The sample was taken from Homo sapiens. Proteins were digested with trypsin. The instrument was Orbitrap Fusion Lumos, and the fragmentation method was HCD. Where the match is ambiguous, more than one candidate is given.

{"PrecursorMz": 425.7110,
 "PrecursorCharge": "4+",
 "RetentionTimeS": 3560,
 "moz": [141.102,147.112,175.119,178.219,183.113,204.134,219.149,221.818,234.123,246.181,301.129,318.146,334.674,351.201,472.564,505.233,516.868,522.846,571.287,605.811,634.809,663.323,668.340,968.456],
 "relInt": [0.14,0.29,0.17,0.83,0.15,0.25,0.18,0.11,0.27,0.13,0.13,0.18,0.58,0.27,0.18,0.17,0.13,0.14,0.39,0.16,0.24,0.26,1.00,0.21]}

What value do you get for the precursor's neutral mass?
Applying (m/z − 1.00728) × 4 yields 1698.815 Da.

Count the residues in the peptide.
The peptide is 13 residues long.

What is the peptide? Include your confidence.
INFDK[GG]YHPGYFGK (0.99)

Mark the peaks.
  147.112 y1
  204.134 y2
  351.201 y3
  571.287 y5
  668.340 y6
  334.674 y6(2+)
  968.456 y8
  605.811 y9(2+)
  663.323 y10(2+)
  301.129 int(YH)
  318.146 int(PGY)

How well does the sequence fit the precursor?
The mass error is -0.3 ppm, as the calculated m/z is 425.7111.

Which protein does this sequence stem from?
Large ribosomal subunit protein uL15 (RPL27A, P46776), residues 43 to 55.